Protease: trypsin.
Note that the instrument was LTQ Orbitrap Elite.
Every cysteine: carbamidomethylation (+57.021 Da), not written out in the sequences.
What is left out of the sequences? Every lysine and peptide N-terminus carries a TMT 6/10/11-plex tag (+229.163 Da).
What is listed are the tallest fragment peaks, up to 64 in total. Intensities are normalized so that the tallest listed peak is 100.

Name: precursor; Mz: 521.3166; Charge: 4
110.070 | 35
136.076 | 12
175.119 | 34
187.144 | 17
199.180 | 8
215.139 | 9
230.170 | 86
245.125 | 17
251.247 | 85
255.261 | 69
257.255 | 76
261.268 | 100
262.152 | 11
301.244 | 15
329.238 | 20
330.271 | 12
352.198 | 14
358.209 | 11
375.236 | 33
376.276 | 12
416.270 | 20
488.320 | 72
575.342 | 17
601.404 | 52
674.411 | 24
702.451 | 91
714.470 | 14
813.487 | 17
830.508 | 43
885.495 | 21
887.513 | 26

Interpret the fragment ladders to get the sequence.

For precursor m/z 521.3166 and charge 4+: neutral mass 2081.237 Da.

The y series goes from the C-terminus, and its starting value is water plus a proton (19.018):
y1 175.119: +156.101 = R
y2 262.152: +87.033 = S
y3 375.236: +113.084 = L/I
y4 488.320: +113.084 = L/I
y5 601.404: +113.084 = L/I
y6 702.451: +101.047 = T
y7 830.508: +128.057 = Q
Remainder from the last y ion to MH+: 1251.74 = a gap, left open

b ladder as read from the N-terminus, with a proton (1.007) as the base:
b1 329.238: +328.231 = V with the terminal +229.16
b2 416.270: +87.032 = S

The complement of y 830.508 lies 836.47 from b 416.270: a gap, left open

So far the sequence reads VS[gap 836.47]QTLLLSR, with masses in place of the unread parts. L = Leu or Ile.

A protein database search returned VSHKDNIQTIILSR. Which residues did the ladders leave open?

836.47 = HK[TMT6plex]DNI (calculated 836.471)
Total: 2081.236 Da calculated, 2081.237 Da from the precursor.

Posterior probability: 99%
Ion assignments:
702.451 → y(6)
230.170 → intact tag
488.320 → y(4)
601.404 → y(5)
830.508 → y(7)
110.070 → immonium H
175.119 → y(1)
375.236 → y(3)
416.270 → b(2)
329.238 → b(1)
813.487 → y(7)-NH3
187.144 → internal TI-CO
245.125 → y(2)-NH3
301.244 → a(1)
262.152 → y(2)
358.209 → y(3)-NH3
215.139 → internal TI